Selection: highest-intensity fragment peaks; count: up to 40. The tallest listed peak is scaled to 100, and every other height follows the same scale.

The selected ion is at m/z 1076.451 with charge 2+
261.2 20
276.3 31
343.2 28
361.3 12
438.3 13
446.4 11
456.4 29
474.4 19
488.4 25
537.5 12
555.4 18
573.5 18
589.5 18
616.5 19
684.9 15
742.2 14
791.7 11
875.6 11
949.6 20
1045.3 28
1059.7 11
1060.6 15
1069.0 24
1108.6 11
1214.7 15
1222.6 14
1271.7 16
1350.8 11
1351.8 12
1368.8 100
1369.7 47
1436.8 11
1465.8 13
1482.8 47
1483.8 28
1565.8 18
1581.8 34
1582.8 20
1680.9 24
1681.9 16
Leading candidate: M(+15.99)TYQEAMDQYGSDKPDTR
Conf.: 65%
Competing matches: MTYQEAM(+15.99)DQYGSDKPDTR (25%)
Positional isomers that this scan does not fully resolve.
Fragment assignments for the leading candidate: 276.3 [y2 +TR]; 488.4 [y4 +PD]; 616.5 [y5 +K]; 875.6 [y8 +GSD]; 1465.8 [y13-H2O]

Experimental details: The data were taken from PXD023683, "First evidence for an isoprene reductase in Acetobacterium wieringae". Experimental condition: organism: enrichment culture (Acetobacterium wieringae and Comamonas sp.); material: cells; medium: H2/bicarbonate minimal medium; treatment: no isoprene; time: 10 days. Protease for the digest: trypsin. Mass spectrometer Orbitrap Fusion Lumos, fragmentation HCD. Low-resolution MS/MS; allow 0.5 m/z on fragment masses.